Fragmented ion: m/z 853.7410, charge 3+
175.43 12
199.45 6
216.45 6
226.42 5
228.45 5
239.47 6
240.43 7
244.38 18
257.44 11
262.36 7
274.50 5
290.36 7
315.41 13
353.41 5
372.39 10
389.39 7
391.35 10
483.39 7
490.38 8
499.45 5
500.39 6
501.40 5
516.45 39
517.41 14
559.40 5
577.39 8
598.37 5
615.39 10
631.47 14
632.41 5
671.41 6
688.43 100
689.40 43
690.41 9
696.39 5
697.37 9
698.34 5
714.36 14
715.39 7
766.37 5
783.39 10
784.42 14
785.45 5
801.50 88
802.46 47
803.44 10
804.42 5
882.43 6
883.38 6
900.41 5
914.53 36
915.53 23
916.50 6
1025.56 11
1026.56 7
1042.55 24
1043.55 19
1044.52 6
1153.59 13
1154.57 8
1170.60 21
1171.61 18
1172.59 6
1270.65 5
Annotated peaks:
688.43  y6+
801.50  y7+ or b8+
689.40  y6+ iso1
516.45  y4+
914.53  y8+
1042.55  y9+
915.53  y8+ iso1
1170.60  y10+
1043.55  y9+ iso1
244.38  b2+
1171.61  y10+ iso1
714.36  b7+
784.42  b8-NH3+ or y7-NH3+
631.47  y5+
517.41  y4+ iso1
1153.59  y10-NH3+
315.41  b3+
175.43  y1+
257.44  y2-NH3+
1025.56  y9-NH3+
783.39  b8-H2O+
372.39  b4+
615.39  b6+
697.37  b7-NH3+
1154.57  y10-NH3+ iso1
1026.56  y9-NH3+ iso1
715.39  b7+ iso1
483.39  b5-NH3+
671.41  y6-NH3+
500.39  b5+
696.39  b7-H2O+
274.50  y2+
499.45  y4-NH3+
632.41  y5+ iso1
900.41  b9+
598.37  b6-NH3+
698.34  b7-NH3+ iso1
Possible identities:
1. NEAGQDVSVTC[Carbamidomethyl]EVQQLLGDNQVR (0.99)
Error: -0.8 ppm
Matched intensity: 76%
Protein: ATP synthase subunit beta (atpD, Q10Z38)
Protein positions: 43-65
Species: Trichodesmium erythraeum
Neutral mass: 2558.201 Da

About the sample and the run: Sample source (organism): Trichodesmium erythraeum IMS101. Recorded for this sample: strain: IMS101. enzyme=trypsin. Analysis was carried out on Orbitrap Fusion. Low-resolution MS/MS; allow 0.5 m/z on fragment masses.